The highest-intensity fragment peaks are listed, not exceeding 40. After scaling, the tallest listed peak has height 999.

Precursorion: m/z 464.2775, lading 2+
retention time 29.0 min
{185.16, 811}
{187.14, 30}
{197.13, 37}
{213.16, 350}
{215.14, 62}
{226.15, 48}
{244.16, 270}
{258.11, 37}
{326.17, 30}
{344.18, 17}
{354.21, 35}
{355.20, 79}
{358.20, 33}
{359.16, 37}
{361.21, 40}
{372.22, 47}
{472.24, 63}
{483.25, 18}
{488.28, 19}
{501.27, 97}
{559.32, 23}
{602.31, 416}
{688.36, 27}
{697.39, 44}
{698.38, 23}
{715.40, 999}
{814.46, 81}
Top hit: LVITEQPK
Probability correct: 0.99
Alternative assignments: -
Mass error: -3.5 ppm | Matched intensity: 97% | Cleavages seen: 6 of 7 | Residues whose order the peaks leave open: P7-K8
Matched peaks:
244.16 y2
372.22 y3
501.27 y4
602.31 y5
715.40 y6
358.20 y6++
814.46 y7
213.16 b2
226.15 y2-H2O
354.21 y3-H2O
355.20 y3-NH3
483.25 y4-H2O
697.39 y6-H2O
185.16 a2
187.14 internal IT-CO
197.13 internal IT-H2O
215.14 internal IT
258.11 internal EQ
326.17 internal ITE-H2O
344.18 internal ITE
359.16 internal TEQ
472.24 internal ITEQ

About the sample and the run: The sample was sourced from Homo sapiens. Fragmented by HCD.